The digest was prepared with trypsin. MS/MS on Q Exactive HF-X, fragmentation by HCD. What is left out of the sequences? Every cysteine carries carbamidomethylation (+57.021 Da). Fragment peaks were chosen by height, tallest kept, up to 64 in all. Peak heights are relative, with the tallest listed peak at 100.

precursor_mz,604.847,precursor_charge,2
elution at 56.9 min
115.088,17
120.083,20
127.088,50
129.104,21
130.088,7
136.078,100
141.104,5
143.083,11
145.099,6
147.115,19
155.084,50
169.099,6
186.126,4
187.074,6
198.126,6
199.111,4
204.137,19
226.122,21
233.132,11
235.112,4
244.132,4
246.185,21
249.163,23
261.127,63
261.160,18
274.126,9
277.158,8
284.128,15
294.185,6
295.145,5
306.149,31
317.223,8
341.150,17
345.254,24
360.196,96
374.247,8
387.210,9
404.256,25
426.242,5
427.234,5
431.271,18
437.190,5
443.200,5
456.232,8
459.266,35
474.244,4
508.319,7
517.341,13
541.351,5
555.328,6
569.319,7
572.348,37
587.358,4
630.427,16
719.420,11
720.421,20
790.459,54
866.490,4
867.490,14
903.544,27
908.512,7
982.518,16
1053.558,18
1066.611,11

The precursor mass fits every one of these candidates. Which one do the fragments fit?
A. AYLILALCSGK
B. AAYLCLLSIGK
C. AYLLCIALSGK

B

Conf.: high, 99%
What each peak is:
mz,ion
136.078,imm(Y)
790.459,y7+
306.149,b3+
903.544,y8+
404.256,y4+
129.104,y1-H2O+
147.115,y1+
204.137,y2+
115.088,a2+
630.427,y6+
517.341,y5+
143.083,b2+
1066.611,y9+
387.210,internal LCL
317.223,y3+
130.088,y1-NH3+
437.190,internal YLC
474.244,internal CLLS
186.126,y2-H2O+